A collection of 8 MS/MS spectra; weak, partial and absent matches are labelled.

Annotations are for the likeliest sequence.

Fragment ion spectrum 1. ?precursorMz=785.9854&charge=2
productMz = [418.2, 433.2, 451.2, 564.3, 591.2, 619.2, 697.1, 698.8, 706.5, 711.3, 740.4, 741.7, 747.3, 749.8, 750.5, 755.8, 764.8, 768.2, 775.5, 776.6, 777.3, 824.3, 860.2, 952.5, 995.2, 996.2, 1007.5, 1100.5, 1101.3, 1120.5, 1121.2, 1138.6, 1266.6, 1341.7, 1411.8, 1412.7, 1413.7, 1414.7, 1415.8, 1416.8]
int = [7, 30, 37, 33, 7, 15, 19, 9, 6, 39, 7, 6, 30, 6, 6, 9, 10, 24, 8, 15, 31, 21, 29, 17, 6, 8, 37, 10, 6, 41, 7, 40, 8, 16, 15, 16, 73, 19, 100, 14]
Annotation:
* 433.2 = b1 or y1-H2O
* 451.2 = y1
* 564.3 = y2
* 591.2 = a2
* 619.2 = b2
* 711.3 = y3
* 747.3 = b3
* 776.6 = parent-H2O 2+
* 824.3 = y4
* 860.2 = b4
* 952.5 = y5
* 1007.5 = b5
* 1120.5 = b6
* 1138.6 = y6
Top candidate: (+304.21)-QWQLFLK(+304.21)
Chance of being right: 99%
Modifications: a TMTpro tag on the N-terminus and a TMTpro tag on K7 | Precursor error: +2.2 ppm

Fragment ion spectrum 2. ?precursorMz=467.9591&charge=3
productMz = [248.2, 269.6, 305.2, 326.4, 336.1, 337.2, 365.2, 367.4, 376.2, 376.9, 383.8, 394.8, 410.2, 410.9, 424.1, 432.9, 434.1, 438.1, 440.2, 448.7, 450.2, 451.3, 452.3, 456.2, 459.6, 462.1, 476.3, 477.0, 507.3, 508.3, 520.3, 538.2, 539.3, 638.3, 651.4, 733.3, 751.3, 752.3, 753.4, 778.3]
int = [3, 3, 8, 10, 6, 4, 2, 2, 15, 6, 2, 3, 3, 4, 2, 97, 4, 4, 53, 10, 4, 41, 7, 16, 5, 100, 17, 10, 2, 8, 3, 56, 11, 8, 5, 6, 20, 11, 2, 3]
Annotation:
* 269.6 = y2 2+
* 326.4 = y3 2+
* 376.2 = b4 2+
* 432.9 = b5 2+
* 448.7 = y5 2+
* 451.3 = y1
* 452.3 = y1 isotope
* 462.1 = parent-H2O 3+
* 476.3 = b6 2+
* 507.3 = b2
* 520.3 = y2-H2O
* 538.2 = y2
* 539.3 = y2 isotope
* 638.3 = b3
* 651.4 = y3
* 733.3 = b4-H2O
* 751.3 = b4
* 752.3 = b4 isotope
Top candidate: (+304.21)-TTMLLSK(+304.21)
Chance of being right: 75%
Other contenders: (+304.21)-M(+15.99)LSLVSK(+304.21) - 20%

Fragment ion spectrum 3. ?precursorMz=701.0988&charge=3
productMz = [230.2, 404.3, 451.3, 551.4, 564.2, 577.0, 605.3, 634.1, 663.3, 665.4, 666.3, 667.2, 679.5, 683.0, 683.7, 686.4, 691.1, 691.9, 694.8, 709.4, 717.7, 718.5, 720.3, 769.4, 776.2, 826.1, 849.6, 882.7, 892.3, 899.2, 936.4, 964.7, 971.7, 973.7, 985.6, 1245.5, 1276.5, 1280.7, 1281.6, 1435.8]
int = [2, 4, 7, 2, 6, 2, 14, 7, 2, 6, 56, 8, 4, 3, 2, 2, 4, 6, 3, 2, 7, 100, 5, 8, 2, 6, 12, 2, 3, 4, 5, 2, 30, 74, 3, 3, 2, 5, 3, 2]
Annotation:
* 404.3 = b1
* 451.3 = y1
* 551.4 = b2
* 564.2 = y2
* 605.3 = y6 2+
* 666.3 = b3
* 667.2 = b3 isotope
* 709.4 = y8-H2O 2+
* 718.5 = y8 2+
* 720.3 = y4
* 769.4 = b9 2+
* 776.2 = y9 2+
* 826.1 = b10 2+
* 849.6 = y10 2+
* 892.3 = b5
* 1435.8 = y8
Top candidate: (+304.21)-VFDPEGK(+304.21)GVLK(+304.21)
Chance of being right: 99%
Modifications: a TMTpro tag on the N-terminus, a TMTpro tag on K7 and a TMTpro tag on K11 | Precursor error: -0.9 ppm

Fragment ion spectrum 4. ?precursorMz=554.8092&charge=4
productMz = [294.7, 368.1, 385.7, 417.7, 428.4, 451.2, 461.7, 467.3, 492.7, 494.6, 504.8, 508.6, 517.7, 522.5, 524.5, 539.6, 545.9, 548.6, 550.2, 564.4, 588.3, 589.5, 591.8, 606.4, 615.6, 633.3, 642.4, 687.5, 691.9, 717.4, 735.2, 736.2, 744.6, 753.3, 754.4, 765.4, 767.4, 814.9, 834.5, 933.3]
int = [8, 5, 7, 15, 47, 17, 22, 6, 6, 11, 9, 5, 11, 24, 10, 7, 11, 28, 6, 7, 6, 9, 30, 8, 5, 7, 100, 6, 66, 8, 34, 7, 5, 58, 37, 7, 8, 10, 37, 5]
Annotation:
* 294.7 = y2 2+
* 417.7 = b5 2+
* 451.2 = y1
* 461.7 = y10 3+
* 494.6 = y11 3+
* 504.8 = y6 2+
* 517.7 = b7 2+
* 548.6 = y7 2+
* 589.5 = b14 3+
* 591.8 = y8 2+
* 606.4 = b3
* 642.4 = y9 2+
* 687.5 = y3
* 691.9 = y10 2+
* 717.4 = b4-H2O
* 735.2 = b4
* 736.2 = b4 isotope
* 765.4 = b12 2+
* 814.9 = b13 2+
* 834.5 = b5
* 933.3 = b6
Top candidate: (+304.21)-GEDEVVTSSHLAVHK(+304.21)
Chance of being right: 99%
Modifications: a TMTpro tag on the N-terminus and a TMTpro tag on K15 | Precursor error: -0.8 ppm

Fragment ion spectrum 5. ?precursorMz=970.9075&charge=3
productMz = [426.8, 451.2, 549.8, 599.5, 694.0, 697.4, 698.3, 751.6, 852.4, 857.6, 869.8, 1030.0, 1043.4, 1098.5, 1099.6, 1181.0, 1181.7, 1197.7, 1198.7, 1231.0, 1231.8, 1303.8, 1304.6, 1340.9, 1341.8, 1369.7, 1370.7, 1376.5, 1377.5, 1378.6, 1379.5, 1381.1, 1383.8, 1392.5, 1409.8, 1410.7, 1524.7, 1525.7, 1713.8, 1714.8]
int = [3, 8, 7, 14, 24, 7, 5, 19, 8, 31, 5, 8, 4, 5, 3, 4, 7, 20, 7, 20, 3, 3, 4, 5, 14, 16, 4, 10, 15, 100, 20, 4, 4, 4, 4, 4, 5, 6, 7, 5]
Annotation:
* 426.8 = b2 2+
* 451.2 = y1
* 549.8 = b4 2+
* 599.5 = b5 2+
* 694.0 = y6 2+
* 697.4 = y3
* 751.6 = y7 2+
* 852.4 = b2
* 857.6 = y9 2+
* 1030.0 = y12 2+
* 1098.5 = b4
* 1099.6 = b4 isotope
* 1181.0 = b12 2+
* 1197.7 = b5
* 1198.7 = b5 isotope
* 1231.0 = b13 2+
* 1369.7 = y6-NH3
* 1370.7 = y6-NH3 isotope
* 1409.8 = b7
* 1410.7 = b7 isotope
* 1524.7 = b8
* 1525.7 = b8 isotope
* 1713.8 = y9
* 1714.8 = y9 isotope
Top candidate: (+304.21)-K(+304.21)DVFVPDDK(+304.21)QEFVK(+304.21)
Chance of being right: 99%
Modifications: a TMTpro tag on the N-terminus, a TMTpro tag on K1, a TMTpro tag on K9 and a TMTpro tag on K14 | Precursor error: -0.1 ppm

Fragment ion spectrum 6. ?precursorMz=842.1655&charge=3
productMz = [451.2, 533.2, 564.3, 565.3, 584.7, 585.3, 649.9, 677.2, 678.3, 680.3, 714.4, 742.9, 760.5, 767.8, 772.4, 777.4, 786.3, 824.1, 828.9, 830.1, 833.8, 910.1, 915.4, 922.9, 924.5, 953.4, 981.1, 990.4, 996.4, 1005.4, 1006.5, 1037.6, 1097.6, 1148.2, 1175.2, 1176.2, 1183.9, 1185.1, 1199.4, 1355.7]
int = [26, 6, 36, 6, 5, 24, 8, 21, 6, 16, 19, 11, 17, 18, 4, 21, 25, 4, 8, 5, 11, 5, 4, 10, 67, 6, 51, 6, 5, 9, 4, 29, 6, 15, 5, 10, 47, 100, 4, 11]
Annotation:
* 451.2 = y1
* 564.3 = y2
* 565.3 = y2 isotope
* 585.3 = b5 2+
* 649.9 = b6 2+
* 677.2 = y3
* 714.4 = b7 2+
* 742.9 = b8 2+
* 777.4 = b9-H2O 2+
* 786.3 = b9 2+
* 828.9 = y12-H2O 2+
* 833.8 = b10-H2O 2+
* 915.4 = b11-H2O 2+
* 924.5 = b11 2+
* 953.4 = y5
* 981.1 = b12 2+
* 1037.6 = b13 2+ or b4-NH3
* 1097.6 = y7
* 1355.7 = y9
Top candidate: (+304.21)-K(+304.21)LGFDEEGSLYILK(+304.21)
Chance of being right: 99%
Modifications: a TMTpro tag on the N-terminus, a TMTpro tag on K1 and a TMTpro tag on K14 | Precursor error: -0.9 ppm

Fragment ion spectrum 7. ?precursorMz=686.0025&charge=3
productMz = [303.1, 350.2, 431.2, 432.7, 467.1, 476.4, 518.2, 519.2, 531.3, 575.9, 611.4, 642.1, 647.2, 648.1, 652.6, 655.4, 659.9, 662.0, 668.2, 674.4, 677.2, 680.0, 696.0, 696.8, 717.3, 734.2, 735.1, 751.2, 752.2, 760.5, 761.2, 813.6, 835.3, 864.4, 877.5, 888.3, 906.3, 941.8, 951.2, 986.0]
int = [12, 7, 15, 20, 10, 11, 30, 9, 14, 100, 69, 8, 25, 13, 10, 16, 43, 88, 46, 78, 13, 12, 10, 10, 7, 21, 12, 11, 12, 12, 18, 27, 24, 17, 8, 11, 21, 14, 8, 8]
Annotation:
* 303.1 = y2
* 431.2 = y3
* 518.2 = y4
* 519.2 = y4 isotope
* 575.9 = b8 2+
* 611.4 = b9 2+
* 647.2 = y5
* 648.1 = y5 isotope
* 662.0 = b10 2+
* 680.0 = parent-H2O 3+
* 717.3 = y6-NH3
* 734.2 = y6
* 735.1 = y6 isotope
* 751.2 = b4
* 813.6 = b13 2+
* 835.3 = y7
* 864.4 = b5
* 877.5 = b14 2+
* 906.3 = y8
Top candidate: (+304.21)-MGEELSQAATSESQQR
Chance of being right: 99%
Modifications: a TMTpro tag on the N-terminus | Precursor error: -0.3 ppm

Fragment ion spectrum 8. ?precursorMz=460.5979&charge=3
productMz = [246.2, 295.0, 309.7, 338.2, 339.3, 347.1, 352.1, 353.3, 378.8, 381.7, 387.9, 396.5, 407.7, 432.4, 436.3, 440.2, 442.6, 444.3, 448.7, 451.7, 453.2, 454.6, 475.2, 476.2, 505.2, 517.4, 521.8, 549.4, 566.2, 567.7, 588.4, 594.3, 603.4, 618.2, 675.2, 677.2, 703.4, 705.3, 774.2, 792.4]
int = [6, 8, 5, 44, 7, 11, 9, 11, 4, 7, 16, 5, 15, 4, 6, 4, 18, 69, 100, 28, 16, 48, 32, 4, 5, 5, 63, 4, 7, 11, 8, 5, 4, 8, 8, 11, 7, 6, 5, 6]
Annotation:
* 246.2 = y2
* 338.2 = y6 2+
* 347.1 = y3
* 353.3 = b4 2+
* 381.7 = y7 2+
* 387.9 = b5-H2O 2+
* 444.3 = b6-H2O 2+
* 453.2 = b6 2+
* 454.6 = parent-H2O 3+
* 475.2 = y4
* 476.2 = y4 isotope
* 505.2 = b2
* 517.4 = b7 2+
* 567.7 = b8 2+
* 588.4 = y5
* 603.4 = b9 2+
* 618.2 = b3
* 675.2 = y6
* 705.3 = b4
* 792.4 = b5
Top candidate: (+304.21)-AELSSLQTAR
Chance of being right: 99%
Modifications: a TMTpro tag on the N-terminus | Precursor error: -1.6 ppm

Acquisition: Organism: Homo sapiens. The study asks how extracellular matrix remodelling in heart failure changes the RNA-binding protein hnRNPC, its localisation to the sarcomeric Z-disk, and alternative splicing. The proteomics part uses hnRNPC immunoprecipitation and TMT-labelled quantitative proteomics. Digestion protease: trypsin. The instrument in this experiment was Orbitrap Fusion Lumos; ions were fragmented by CID. Fragment m/z values are accurate only to about 0.5.